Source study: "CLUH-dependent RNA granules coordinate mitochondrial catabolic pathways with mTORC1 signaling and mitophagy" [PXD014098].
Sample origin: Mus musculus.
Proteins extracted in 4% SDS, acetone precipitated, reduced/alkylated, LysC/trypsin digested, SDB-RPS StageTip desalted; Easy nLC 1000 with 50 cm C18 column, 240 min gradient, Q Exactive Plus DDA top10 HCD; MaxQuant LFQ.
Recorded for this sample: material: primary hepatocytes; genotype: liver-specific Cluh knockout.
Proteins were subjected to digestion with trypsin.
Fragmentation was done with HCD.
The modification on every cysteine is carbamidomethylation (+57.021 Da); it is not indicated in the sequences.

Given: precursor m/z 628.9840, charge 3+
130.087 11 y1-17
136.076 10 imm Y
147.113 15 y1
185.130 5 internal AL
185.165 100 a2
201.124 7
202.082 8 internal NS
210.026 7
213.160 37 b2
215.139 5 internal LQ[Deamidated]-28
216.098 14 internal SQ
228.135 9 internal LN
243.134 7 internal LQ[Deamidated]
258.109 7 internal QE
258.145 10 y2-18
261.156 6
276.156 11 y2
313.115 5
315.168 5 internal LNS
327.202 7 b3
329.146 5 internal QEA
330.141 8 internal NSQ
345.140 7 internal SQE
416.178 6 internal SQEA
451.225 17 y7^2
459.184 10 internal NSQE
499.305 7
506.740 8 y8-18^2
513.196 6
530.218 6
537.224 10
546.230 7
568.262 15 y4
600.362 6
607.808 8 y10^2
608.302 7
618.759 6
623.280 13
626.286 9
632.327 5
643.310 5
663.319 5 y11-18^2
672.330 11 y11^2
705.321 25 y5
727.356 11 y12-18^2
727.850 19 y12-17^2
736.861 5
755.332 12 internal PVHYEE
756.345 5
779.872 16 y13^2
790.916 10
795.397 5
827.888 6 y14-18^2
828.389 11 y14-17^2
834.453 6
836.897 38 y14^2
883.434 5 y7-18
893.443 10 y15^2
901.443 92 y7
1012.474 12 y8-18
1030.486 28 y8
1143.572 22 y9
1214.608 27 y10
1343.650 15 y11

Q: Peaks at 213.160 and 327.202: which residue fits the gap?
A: They sit 114.042 apart, and that matches asparagine (N) (residue mass 114.043).

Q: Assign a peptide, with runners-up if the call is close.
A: VLNSQEALQ[Deamidated]PVHYEEK
Confidence: 0.99

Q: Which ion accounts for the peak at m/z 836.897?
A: The peak at m/z 836.897 is y14^2: the last 14 residues (NSQEALQPVHYEEK), charge 2+.

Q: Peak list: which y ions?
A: y1, y2, y4, y5, y7, y8, y9, y10, y11, y13, y14 and y15.